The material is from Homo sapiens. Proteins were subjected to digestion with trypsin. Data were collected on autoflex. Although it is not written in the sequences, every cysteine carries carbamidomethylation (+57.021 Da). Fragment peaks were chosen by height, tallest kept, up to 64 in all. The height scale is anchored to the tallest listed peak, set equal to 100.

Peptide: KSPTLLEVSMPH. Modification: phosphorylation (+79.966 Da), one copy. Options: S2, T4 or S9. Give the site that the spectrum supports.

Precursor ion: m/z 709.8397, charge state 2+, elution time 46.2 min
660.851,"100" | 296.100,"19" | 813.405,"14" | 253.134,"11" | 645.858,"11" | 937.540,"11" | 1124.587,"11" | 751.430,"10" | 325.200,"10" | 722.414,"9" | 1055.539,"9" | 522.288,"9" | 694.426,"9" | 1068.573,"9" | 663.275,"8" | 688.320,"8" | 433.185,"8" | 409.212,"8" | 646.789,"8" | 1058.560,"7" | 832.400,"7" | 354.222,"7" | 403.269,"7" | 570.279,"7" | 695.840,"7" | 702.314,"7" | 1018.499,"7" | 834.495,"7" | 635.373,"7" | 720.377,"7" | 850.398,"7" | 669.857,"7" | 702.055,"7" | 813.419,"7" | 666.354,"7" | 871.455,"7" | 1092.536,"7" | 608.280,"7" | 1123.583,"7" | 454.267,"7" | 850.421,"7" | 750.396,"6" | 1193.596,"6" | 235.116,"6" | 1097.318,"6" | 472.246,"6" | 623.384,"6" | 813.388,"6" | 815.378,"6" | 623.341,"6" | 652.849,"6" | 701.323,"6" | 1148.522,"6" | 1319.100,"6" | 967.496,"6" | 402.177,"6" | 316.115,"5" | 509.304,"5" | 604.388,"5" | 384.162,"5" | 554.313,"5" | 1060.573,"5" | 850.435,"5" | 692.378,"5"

Site: S2. Peptide: KS[+79.9663]PTLLEVSMPH. b2 at 296.100 and y10 at 1123.583 can be explained by S2 but not by T4. The signal assigned to b2 at 296.100, y5 at 570.279 and b6 at 720.377 is compatible with S2 and not with S9.

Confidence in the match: 98%
Matched peaks: y2 = 253.134; y3 = 384.162; y5 = 570.279; y10 = 1123.583; b2 = 296.100; b6 = 720.377; b5-98 = 509.304; b7-98 = 751.430; b7-17 = 832.400; b9-98 = 937.540; b9-17 = 1018.499; b10-98 = 1068.573; b10-18 = 1148.522; a6 = 692.378; p-98^2 = 660.851; p-17^2 = 701.323